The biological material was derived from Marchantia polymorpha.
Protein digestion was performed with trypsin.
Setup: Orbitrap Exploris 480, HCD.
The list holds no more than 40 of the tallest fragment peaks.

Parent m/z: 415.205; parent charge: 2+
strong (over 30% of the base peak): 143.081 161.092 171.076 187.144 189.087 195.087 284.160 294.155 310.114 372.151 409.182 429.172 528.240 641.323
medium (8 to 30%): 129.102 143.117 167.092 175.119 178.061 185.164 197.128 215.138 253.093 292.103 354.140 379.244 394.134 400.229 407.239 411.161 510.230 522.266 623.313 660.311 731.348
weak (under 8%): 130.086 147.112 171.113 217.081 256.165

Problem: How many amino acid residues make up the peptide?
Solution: Length: 8 residues.

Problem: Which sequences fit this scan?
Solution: STLVGHDT - almost certain, 99%

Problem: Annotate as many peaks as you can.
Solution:
  161.092 a2
  167.092 GH-CO internal
  171.076 b2-H2O
  187.144 TL-CO internal
  189.087 b2
  195.087 GH internal
  197.128 TL-H2O internal
  215.138 TL internal
  217.081 y2-H2O
  253.093 HD internal
  284.160 b3-H2O
  294.155 VGH internal
  310.114 GHD internal
  354.140 y3-H2O
  372.151 y3
  407.239 LVGH internal
  409.182 VGHD internal
  411.161 y4-H2O
  429.172 y4
  510.230 y5-H2O
  528.240 y5
  623.313 y6-H2O
  641.323 y6

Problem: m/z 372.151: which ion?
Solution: The annotation at m/z 372.151 is y3, which stands for the last 3 residues (HDT), charge 1+.

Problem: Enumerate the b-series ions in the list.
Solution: b2.